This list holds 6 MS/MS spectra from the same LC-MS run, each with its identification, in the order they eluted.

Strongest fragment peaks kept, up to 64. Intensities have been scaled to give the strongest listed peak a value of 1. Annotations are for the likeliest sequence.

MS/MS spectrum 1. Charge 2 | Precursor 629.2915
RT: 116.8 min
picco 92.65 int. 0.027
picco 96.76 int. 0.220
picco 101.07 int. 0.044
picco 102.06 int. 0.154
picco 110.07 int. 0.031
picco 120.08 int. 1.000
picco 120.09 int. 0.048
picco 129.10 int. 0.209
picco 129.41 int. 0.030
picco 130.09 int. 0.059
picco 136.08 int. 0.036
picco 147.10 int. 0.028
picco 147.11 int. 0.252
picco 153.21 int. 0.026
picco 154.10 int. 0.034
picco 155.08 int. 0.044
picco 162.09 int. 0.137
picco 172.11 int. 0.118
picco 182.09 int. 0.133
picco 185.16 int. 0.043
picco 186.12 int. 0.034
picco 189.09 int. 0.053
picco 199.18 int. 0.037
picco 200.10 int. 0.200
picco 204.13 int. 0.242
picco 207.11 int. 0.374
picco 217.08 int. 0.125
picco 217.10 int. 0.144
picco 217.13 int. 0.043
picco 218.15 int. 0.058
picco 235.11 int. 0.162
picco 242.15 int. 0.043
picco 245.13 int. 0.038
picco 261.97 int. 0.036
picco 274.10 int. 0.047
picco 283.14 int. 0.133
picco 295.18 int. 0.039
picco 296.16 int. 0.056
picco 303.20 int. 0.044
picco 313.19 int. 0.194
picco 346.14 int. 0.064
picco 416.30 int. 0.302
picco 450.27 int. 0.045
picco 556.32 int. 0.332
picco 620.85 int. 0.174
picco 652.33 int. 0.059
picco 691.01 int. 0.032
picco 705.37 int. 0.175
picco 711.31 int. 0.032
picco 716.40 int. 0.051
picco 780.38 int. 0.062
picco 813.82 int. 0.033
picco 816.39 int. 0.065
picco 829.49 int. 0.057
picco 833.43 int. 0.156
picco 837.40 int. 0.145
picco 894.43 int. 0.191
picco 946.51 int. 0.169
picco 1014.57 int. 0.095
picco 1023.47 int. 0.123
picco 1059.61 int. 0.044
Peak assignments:
147.11  y1 +K
204.13  y2 +G
303.20  y3 +V
450.27  y4 +F
652.33  y6 +SD
780.38  y8 +GA
837.40  y9 +G
894.43  y10 +G
1023.47  y11 +E
235.11  b2 +FS
129.10  y1-H2O
130.09  y1-NH3
186.12  y2-H2O
217.10  b2-H2O
346.14  b3-H2O
207.11  a2
189.09  int(SE-CO)
217.08  int(SE)
274.10  int(SEG)
102.06  imm. E
120.08  imm. F
First choice: FSEGGGASDFVGK
ID confidence: 99%
Lower-ranked matches: n/a
Protein match: Sorting nexin-2 (TRIADDRAFT_22154, B3RSC5)

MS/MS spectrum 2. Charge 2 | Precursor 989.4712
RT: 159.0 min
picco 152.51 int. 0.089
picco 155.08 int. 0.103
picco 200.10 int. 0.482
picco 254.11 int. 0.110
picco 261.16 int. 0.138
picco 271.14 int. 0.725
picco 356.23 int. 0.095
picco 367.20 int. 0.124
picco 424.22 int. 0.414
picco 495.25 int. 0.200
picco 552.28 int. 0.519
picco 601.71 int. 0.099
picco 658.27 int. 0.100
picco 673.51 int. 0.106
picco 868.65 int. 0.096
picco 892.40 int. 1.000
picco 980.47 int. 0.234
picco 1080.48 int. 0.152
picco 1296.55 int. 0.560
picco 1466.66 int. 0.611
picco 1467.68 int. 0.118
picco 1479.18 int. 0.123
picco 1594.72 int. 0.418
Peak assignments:
261.16  y2 +NK
892.40  y7
1080.48  y9 +ST
1296.55  y11 +SE
1466.66  y13 +GL
1594.72  y15 +GA
200.10  b2 +QA
271.14  b3 +A
356.23  y3-H2O
367.20  b4-NH3
424.22  b5-NH3
495.25  b6-NH3
552.28  b7-NH3
980.47  p-H2O²⁺
First choice: QAALGAGLSESTPC[Carbamidomethyl]C[Carbamidomethyl]TINK
ID confidence: 90%
Lower-ranked matches: n/a
Protein match: acetyl-CoA C-acetyltransferase (TRIADDRAFT_60963, B3S9M7)

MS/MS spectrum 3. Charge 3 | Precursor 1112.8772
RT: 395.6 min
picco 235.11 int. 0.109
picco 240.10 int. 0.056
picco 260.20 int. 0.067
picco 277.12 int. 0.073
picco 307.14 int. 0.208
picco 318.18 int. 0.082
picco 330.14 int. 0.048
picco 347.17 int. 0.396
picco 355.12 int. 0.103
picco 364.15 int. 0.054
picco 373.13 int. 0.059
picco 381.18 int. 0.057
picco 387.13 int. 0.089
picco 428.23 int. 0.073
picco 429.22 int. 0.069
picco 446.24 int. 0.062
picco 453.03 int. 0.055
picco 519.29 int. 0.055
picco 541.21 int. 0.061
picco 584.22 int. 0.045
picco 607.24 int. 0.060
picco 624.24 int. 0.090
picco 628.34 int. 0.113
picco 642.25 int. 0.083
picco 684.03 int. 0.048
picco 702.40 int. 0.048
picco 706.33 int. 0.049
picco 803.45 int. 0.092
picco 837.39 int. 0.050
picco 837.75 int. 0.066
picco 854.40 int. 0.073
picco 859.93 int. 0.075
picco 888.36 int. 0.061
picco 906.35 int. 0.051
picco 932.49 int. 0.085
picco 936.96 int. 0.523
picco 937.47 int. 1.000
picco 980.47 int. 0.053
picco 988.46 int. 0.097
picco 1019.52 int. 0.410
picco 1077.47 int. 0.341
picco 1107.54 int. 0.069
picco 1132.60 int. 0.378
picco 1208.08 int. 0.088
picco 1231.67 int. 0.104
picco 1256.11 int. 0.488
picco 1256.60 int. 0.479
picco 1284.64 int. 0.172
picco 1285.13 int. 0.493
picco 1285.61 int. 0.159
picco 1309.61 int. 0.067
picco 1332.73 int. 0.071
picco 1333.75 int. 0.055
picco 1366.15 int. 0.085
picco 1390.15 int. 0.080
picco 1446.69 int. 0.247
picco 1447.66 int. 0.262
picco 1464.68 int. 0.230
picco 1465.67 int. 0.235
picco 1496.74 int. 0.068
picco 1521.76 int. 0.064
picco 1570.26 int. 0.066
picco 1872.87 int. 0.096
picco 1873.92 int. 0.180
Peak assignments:
260.20  y2 +IK
702.40  y6
803.45  y7 +T
932.49  y8 +E
1019.52  y9 +S
1132.60  y10 +I
1231.67  y11 +V
1332.73  y12 +T
859.93  y15²⁺ +PC[Carbamidomethyl]E
936.96  y17²⁺ +PG
347.17  b3 +QAF
1464.68  b13
330.14  b3-NH3
428.23  b4-H2O
1446.69  b13-H2O
1447.66  b13-NH3
318.18  int(AFV)
387.13  int(PC[Carbamidomethyl]E)
541.21  int(PGPC[Carbamidomethyl]E)
937.47  y17²⁺ M+1
1465.67  b13 M+1
First choice: QAFVLGTYTHSMQPGPC[Carbamidomethyl]ETVISETAEELIK
ID confidence: 90%
Lower-ranked matches: n/a
Protein match: Profilin (TRIADDRAFT_51402, B3RIX2)
Likely also present: SFEQDYGPPEIVTELGYVVHPC[Carbamidomethyl]EGDLVC[Carbamidomethyl]K/3 at m/z 1113.18, with b2 235.11, y2 307.14, b3 364.15, y4 519.29, b5 607.24, y9 1077.47

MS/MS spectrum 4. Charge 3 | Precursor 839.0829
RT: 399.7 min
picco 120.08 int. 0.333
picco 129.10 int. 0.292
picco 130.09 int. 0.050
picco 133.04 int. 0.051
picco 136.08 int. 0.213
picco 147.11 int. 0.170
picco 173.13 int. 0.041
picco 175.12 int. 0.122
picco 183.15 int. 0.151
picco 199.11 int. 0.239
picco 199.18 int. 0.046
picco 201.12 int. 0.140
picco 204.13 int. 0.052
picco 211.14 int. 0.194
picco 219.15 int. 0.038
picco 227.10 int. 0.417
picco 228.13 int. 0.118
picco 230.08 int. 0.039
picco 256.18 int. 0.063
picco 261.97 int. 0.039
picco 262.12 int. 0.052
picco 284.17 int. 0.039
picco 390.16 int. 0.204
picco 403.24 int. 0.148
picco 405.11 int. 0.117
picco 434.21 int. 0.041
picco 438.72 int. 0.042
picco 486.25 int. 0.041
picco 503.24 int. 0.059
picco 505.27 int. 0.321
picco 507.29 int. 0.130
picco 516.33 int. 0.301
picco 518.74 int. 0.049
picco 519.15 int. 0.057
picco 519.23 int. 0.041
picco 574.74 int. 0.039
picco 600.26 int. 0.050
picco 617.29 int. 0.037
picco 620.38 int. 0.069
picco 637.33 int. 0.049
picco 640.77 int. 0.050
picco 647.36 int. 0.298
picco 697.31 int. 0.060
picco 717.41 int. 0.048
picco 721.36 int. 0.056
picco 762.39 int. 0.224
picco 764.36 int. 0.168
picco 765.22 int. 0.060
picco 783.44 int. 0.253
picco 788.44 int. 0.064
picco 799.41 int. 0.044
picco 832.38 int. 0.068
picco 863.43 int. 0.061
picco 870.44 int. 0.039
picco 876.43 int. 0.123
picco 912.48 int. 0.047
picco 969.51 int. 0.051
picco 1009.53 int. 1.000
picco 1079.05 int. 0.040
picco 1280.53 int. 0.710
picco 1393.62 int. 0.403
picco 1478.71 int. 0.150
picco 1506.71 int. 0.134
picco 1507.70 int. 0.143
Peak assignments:
147.11  y1 +K
507.29  y4 +NFV
620.38  y5 +L
783.44  y6 +Y
912.48  y7 +E
1009.53  y8 +P
505.27  y8²⁺
256.18  b2 +RV
403.24  b3 +F
516.33  b4 +I
647.36  b5 +M
762.39  b6 +D
876.43  b7 +N
438.72  b7²⁺
518.74  b8²⁺ +C[Carbamidomethyl]
1280.53  b10 +ED
640.77  b10²⁺
1393.62  b11 +L
697.31  b11²⁺
1506.71  b12 +I
129.10  y1-H2O
130.09  y1-NH3
120.08  b2-NH3²⁺
574.74  b9-NH3²⁺
1478.71  a12
183.15  int(IP-CO)
199.11  int(PE-CO)
211.14  int(IP)
227.10  int(PE)
228.13  int(LN)
230.08  int(DN)
262.12  int(NF)
390.16  int(PEY)
405.11  int(C[Carbamidomethyl]ED)
519.15  int(DNC[Carbamidomethyl]E)
764.36  int(PEYLNF)
133.04  imm. C(cam)
136.08  imm. Y
1507.70  b12 M+1
First choice: RVFIMDNC[Carbamidomethyl]EDLIPEYLNFVK
ID confidence: 99%
Lower-ranked matches: n/a
Protein match: Hsp90 (TRIADDRAFT_57068, B3S0J1)

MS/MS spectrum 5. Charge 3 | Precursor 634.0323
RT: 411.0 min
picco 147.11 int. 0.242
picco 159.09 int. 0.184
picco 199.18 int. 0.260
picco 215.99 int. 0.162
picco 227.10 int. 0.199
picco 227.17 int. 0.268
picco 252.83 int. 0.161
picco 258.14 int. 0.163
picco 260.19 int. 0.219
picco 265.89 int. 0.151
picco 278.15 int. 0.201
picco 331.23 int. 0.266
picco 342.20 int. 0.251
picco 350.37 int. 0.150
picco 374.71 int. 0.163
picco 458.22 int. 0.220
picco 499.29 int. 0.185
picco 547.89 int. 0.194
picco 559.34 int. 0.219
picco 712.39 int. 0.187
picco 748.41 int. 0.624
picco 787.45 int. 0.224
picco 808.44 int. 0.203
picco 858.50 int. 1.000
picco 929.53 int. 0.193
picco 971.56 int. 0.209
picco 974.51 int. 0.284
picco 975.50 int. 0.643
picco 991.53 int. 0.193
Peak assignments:
147.11  y1 +K
260.19  y2 +L
331.23  y3 +A
559.34  y5 +EV
787.45  y7 +DI
858.50  y8 +A
971.56  y9 +L
929.53  b8
342.20  int(LDL)
First choice: MKLDLLNTLADIEVALK
ID confidence: 90%
Lower-ranked matches: n/a
Protein match: Poly [ADP-ribose] polymerase (TRIADDRAFT_23639, B3RVK2)

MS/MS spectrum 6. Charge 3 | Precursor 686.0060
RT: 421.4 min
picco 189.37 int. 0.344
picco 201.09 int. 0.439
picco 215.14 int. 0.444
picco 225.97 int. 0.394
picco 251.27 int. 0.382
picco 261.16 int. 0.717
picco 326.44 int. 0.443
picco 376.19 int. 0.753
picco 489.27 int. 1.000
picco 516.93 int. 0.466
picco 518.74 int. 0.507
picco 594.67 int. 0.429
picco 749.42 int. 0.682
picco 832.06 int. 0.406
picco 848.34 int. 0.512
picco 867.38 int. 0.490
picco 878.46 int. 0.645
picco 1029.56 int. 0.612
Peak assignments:
261.16  y2 +NK
376.19  y3 +D
489.27  y4 +I
749.42  y6 +FL
878.46  y7 +E
848.34  b7-H2O
201.09  int(AE)
First choice: QNVFDDFIGAAEFLIDNK
ID confidence: 90%
Lower-ranked matches: n/a
Protein match: Prolyl endopeptidase (TRIADDRAFT_37989, B3S212)

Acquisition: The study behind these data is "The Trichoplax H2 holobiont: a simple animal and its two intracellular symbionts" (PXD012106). Organism: Trichoplax sp. H2. Sample details: material: whole animals. Enzyme: trypsin. Setup: Q Exactive, HCD.